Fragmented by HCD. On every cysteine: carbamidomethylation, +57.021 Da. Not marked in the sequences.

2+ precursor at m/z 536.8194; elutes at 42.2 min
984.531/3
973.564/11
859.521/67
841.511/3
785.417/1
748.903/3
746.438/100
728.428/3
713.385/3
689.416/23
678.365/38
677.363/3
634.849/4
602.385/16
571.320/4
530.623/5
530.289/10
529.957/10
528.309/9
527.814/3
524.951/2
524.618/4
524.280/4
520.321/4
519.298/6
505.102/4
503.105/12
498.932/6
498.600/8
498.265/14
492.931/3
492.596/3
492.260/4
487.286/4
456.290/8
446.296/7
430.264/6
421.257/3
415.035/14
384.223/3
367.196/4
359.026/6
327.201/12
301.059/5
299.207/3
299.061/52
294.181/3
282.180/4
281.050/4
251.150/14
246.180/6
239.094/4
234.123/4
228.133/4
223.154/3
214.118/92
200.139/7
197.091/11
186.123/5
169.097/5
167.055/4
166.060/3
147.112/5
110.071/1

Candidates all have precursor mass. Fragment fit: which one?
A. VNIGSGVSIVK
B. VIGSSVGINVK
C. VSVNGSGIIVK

Answer A: VNIGSGVSIVK.

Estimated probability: 99%
Annotation:
y1 +K: 147.11
y2 +V: 246.18
y4 +SI: 446.30
y6 +GV: 602.39
y7 +S: 689.42
y8 +G: 746.44
y9 +I: 859.52
y9(2+): 430.26
y10 +N: 973.56
y10(2+): 487.29
b2 +VN: 214.12
b3 +I: 327.20
b4 +G: 384.22
y8-H2O: 728.43
y9-H2O: 841.51
y9-H2O(2+): 421.26
b2-NH3: 197.09
b4-NH3: 367.20
a2: 186.12
a3: 299.21
parent-H2O(2+): 527.81
parent-NH3(2+): 528.31
int. NI-CO: 200.14
int. NI: 228.13